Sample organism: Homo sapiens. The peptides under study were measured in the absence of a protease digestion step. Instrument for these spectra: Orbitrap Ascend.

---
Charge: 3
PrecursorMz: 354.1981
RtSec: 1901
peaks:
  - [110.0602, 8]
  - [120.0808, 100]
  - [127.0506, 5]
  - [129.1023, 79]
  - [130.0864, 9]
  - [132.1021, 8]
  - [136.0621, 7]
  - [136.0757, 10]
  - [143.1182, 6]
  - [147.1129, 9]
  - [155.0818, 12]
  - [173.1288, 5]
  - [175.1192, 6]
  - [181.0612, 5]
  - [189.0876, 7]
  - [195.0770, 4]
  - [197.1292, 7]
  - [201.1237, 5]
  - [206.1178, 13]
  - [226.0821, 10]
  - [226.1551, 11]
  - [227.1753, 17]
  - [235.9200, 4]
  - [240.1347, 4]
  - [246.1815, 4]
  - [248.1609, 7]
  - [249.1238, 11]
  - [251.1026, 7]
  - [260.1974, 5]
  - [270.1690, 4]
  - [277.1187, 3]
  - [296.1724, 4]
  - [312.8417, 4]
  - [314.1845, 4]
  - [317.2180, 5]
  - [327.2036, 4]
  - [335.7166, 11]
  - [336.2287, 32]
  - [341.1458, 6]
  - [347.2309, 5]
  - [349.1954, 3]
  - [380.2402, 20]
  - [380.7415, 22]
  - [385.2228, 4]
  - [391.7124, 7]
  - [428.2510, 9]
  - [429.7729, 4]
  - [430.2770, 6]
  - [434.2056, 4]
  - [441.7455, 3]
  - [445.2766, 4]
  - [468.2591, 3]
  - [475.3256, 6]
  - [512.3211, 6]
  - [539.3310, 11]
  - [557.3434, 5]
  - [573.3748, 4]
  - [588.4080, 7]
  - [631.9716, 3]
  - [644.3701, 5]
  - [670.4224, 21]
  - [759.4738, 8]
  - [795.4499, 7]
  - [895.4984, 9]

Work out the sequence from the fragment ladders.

Precursor at m/z 354.1981 and 3+, hence neutral mass 1059.572 Da.

Take water plus a proton (19.018) as the start and read the y series from the C-terminus:
y1 132.1021: +113.0843 = L/I
y2 260.1974: +128.0953 = K
y3 317.2180: +57.0206 = G
y4 445.2766: +128.0586 = Q
y5 573.3748: +128.0982 = K
y6 670.4224: +97.0476 = P
From: last y ion; to: whole peptide (MH+); difference: 390.16 = unidentified residues

Putting the steps together: [gap 390.16]PKQGKL. This is not a full sequence. L stands for leucine or isoleucine, which have the same mass.

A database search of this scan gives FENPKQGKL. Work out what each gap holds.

FEN weighs 390.154, for the gap of 390.16.
Calculated mass 1059.571 Da; observed 1059.572 Da.

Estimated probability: 0.99
Peak annotations: y1 (132.1021) | y2 (260.1974) | y3 (317.2180) | y4 (445.2766) | y5 (573.3748) | y6 (670.4224) | y6^2+ (335.7166) | b2 (277.1187) | y4-NH3 (428.2510) | y6-NH3^2+ (327.2036) | y8-H2O (895.4984) | a2 (249.1238) | int. KQG (314.1845) | int. ENP (341.1458) | int. NPKQ (468.2591) | int. PKQGK (539.3310) | Imm-F (120.0808)
Likely co-fragmented peptide: EAVGNIKVTK, charge 3, m/z 353.55; its peaks: y1 (147.1129) | y2 (248.1609) | y3 (347.2309) | y4 (475.3256) | y5 (588.4080) | y7 (759.4738)